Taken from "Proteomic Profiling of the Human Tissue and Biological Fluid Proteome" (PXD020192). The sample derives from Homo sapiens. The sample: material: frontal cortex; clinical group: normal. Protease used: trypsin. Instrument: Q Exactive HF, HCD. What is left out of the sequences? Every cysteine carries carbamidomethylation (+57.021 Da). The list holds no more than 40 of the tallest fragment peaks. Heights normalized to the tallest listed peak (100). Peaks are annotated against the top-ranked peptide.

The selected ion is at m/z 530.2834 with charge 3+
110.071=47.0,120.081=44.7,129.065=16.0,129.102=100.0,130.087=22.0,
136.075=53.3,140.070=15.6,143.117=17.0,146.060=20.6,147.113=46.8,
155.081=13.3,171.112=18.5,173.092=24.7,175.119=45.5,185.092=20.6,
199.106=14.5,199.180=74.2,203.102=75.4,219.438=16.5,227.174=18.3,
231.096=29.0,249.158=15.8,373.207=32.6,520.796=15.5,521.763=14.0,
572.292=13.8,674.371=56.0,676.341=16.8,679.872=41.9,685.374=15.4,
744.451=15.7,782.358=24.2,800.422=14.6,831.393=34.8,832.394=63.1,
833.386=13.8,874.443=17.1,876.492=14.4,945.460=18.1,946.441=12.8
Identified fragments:
- 110.071: Imm-H
- 129.102: y1-H2O
- 130.087: y1-NH3
- 147.113: y1
- 203.102: a2
- 231.096: b2
- 572.292: internal PTVHH
- 674.371: y6
- 679.872: y12++
- 685.374: internal PTVHHL
Proposed sequence: TEPTVHHLPLSTEK
Posterior probability: 60%